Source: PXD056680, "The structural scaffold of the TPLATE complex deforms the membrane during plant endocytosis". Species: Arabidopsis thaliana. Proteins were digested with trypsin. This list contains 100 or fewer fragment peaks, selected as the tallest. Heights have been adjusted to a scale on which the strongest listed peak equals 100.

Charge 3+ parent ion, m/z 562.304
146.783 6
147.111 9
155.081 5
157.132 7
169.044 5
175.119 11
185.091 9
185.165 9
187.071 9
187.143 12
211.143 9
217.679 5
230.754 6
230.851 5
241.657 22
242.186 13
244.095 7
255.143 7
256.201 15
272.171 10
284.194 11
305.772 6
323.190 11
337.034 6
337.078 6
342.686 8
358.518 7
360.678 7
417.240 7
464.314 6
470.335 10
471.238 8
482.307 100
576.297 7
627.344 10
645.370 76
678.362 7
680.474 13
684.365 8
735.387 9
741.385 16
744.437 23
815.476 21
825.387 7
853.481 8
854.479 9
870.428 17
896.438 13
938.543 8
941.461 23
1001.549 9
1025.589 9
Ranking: {"[+57.0215]-ILSQQGGEAVYPLPR": "70%"}
Peak annotations: y(1)+ (175.12) | GE internal (187.07) | PL internal (211.14) | y(4)++ (241.66) | y(2)-NH3+ (255.14) | a(2)+ (256.20) | y(2)+ (272.17) | b(2)+ (284.19) | y(5)++ (323.19) | y(4)+ (482.31) | b(5)+ (627.34) | y(5)+ (645.37) | b(6)+ (684.37) | b(7)+ (741.39) | y(6)+ (744.44) | y(7)+ (815.48) | b(8)+ (870.43) | b(9)+ (941.46)